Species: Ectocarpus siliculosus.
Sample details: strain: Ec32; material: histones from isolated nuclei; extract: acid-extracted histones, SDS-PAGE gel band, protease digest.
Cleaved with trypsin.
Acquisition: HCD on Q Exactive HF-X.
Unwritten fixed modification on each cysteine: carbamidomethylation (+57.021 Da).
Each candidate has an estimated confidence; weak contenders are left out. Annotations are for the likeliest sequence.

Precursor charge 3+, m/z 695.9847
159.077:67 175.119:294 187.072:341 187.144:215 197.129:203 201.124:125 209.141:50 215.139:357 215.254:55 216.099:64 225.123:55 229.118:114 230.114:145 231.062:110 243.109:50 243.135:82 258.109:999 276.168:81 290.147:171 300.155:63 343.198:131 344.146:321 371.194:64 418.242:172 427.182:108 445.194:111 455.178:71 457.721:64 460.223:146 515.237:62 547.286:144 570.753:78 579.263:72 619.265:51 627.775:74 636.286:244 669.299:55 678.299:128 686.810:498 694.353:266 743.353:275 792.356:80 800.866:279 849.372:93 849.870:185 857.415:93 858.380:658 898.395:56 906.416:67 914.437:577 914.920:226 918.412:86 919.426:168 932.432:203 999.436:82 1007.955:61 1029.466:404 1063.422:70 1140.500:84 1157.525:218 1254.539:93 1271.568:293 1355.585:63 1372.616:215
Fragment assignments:
mz,ion
159.08,int(GE-CO)
175.12,y_1
187.07,int(GE)
187.14,int(LT-CO)
197.13,int(LT-H2O)
201.12,int(ID-CO)
215.14,int(LT)
216.10,int(TN)
225.12,int(EI-H2O)
229.12,int(ID)
230.11,a_3
231.06,int(DD)
243.11,int(NQ)
243.14,int(EI)
258.11,b_3
290.15,y_2
300.16,int(GEI)
343.20,a_4
344.15,int(IDD)
371.19,b_4
418.24,y_3
445.19,int(DDLT)
457.72,y_7^2+
515.24,y_8^2+
547.29,y_4
570.75,y_9-NH3^2+
579.26,y_9^2+
627.78,y_10-NH3^2+
636.29,y_10^2+
678.30,y_11-NH3^2+
686.81,y_11^2+
694.35,y_5
743.35,y_12^2+
792.36,y_13-NH3^2+
800.87,y_13^2+
849.37,y_14-H2O^2+
849.87,y_14-NH3^2+
857.42,y_6
858.38,y_14^2+
906.42,y_15-NH3^2+
914.44,y_7
914.92,y_15^2+
999.44,y_17-NH3^2+
1007.96,y_17^2+
1029.47,y_8
1140.50,y_9-NH3
1157.53,y_9
1254.54,y_10-NH3
1271.57,y_10
1355.59,y_11-NH3
1372.62,y_11
Top candidate: AGEIDDLTNQDGYFEKDR (prob. 0.99)
Explained intensity: 89% | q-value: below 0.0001 | Protein match: Cytochrome b-c1 complex subunit Rieske, mitochondrial (QCR, D7FK16) | Taxon: Ectocarpus siliculosus | Neutral mass: 2084.932 Da | Residues whose order the peaks leave open: G2-E3